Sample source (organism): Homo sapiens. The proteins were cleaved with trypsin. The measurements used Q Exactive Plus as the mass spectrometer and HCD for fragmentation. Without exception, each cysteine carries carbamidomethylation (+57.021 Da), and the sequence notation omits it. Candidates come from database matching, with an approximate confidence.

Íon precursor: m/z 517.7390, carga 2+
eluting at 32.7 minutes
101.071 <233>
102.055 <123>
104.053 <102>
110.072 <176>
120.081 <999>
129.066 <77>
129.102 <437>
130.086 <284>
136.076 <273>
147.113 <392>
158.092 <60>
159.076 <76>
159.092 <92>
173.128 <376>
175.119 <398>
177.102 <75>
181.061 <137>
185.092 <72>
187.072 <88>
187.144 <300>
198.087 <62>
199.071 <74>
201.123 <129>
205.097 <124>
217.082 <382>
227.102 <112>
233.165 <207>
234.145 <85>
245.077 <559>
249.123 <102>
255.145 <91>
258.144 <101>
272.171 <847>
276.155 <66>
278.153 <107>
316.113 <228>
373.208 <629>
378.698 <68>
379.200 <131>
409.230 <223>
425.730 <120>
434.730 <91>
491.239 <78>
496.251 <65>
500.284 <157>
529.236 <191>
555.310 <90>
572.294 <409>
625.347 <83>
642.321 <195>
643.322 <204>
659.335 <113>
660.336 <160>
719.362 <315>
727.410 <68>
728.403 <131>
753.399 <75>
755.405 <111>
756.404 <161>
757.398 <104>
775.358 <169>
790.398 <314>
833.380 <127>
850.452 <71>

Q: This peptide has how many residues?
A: The peptide has 8 residues.

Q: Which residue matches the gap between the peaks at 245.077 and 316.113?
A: Gap of 71.036 observed, consistent with residue mass 71.037 for alanine (A).

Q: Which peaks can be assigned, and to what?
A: 175.119 (y1); 272.171 (y2); 409.230 (y3); 572.294 (y4); 719.362 (y5); 790.398 (y6); 245.077 (b2); 316.113 (b3); 158.092 (y1-NH3); 255.145 (y2-NH3); 217.082 (a2); 102.055 (imm E); 110.072 (imm H); 120.081 (imm F); 136.076 (imm Y)

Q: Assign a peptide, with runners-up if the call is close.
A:
1. DEAFYHPR (confidence 0.99)

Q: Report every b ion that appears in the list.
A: b2 and b3.

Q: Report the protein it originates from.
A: PAX-interacting protein 1 (PAXIP1, Q6ZW49), residues 177 to 184.

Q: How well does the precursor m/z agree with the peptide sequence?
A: theoretical_mz=517.7381; error=+1.6 ppm.